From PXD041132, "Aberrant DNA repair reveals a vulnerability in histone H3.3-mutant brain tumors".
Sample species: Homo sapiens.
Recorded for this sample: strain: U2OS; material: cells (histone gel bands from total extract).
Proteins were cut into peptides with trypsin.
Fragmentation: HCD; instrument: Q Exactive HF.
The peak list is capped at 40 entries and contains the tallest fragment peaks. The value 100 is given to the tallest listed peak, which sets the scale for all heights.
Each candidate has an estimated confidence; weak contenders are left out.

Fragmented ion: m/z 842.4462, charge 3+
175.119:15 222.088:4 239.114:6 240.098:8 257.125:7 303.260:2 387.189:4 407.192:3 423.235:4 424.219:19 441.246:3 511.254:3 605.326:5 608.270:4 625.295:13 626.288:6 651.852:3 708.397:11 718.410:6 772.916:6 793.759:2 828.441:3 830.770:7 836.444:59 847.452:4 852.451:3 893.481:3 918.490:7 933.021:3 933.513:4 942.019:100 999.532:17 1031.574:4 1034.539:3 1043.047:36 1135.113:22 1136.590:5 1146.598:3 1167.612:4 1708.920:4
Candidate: QQK(+56.03)SDPIQEIRDLAEITTLDR (confidence 0.90)
Mods: propionylation on K3
Theoretical neutral mass: 2524.3133 Da
Share of listed intensity explained: 87%
Cleavages seen: 14 of 20
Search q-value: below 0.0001
Species: Homo sapiens
Matched peaks: 175.119: y1, 239.114: b2-H2O, 240.098: b2-NH3, 257.125: b2, 387.189: internal K(+56.03)SD, 423.235: b3-H2O, 424.219: b3-NH3, 441.246: b3, 511.254: b4-NH3, 605.326: y5, 625.295: b5-H2O, 651.852: y11^2, 708.397: y12^2, 718.410: y6, 772.916: y13^2, 828.441: y14-NH3^2, 836.444: precursor-H2O^3, 847.452: y7, 918.490: y8, 942.019: y16^2, 999.532: y17^2, 1031.574: y9, 1034.539: y18-NH3^2, 1043.047: y18^2, 1135.113: y19^2, 1146.598: y10